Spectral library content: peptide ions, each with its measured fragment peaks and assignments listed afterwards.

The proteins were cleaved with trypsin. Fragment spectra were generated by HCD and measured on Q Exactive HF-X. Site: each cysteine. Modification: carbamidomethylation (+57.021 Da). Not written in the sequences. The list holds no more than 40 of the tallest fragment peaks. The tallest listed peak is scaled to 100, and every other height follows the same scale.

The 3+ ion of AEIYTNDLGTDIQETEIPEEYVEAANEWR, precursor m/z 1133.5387
<peaks>
1492.691|100 y12
746.849|42 y12++
875.412|35 y7
356.150|27 int(PEE)
746.370|25 y6
974.482|21 y8
675.329|20 y5
1045.637|20
604.292|18 y4
314.175|17 b3
1137.548|17 y9
227.106|17 int(PE)
361.203|15 y2
133.088|14
201.090|13 b2
519.215|13 int(PEEY)
1266.592|11 y10
920.448|10 b8
300.935|10
618.285|9 int(PEEYV)
175.122|8 y1
807.360|8 b7
803.390|8 y13++
1605.780|7 y13
231.100|7 int(ET)
1193.546|7 b11
341.148|6
258.112|6 int(QE)
477.240|6 b4
199.112|6 int(PE-CO)
213.090|6 int(ET-H2O)
903.425|6 b8-NH3
1306.621|6
342.133|5
1395.639|5 y11
856.379|5
490.244|5 y3
165.850|5
242.154|5 int(IQ)
1051.575|5
</peaks>
Estimated confidence: 99%